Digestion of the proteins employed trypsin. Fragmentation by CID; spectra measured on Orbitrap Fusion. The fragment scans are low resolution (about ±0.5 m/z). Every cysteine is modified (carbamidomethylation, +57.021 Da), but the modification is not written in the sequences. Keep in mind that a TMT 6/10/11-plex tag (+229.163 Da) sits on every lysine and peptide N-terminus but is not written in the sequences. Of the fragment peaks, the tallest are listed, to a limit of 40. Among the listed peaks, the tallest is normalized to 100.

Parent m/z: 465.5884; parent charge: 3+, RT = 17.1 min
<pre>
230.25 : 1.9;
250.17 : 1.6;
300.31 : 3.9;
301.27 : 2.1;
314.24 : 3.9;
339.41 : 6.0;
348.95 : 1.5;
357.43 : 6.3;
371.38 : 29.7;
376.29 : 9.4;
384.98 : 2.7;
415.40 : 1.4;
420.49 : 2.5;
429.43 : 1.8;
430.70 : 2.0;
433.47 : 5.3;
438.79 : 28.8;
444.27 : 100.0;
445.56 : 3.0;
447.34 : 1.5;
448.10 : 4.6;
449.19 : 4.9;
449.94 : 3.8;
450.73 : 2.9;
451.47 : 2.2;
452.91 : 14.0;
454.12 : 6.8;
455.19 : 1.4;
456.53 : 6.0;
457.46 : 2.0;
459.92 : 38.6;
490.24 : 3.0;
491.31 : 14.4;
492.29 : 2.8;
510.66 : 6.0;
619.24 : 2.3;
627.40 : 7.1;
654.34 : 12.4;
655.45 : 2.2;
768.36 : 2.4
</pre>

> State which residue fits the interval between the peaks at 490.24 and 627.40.
Gap: 137.16 | Match: histidine (H) | Residue mass: 137.06

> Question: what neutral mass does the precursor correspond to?
A neutral mass of 1393.743 Da follows from (m/z − 1.00728) × 3.

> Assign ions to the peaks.
376.29  y1
491.31  y2
654.34  y3
768.36  y4
490.24  b2
627.40  b3
314.24  b3²⁺
371.38  b4²⁺
452.91  b5²⁺
459.92  precursor-H2O³⁺
492.29  y2 M+1
655.45  y3 M+1

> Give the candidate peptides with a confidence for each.
1) IM(ox)HNYDK: 98%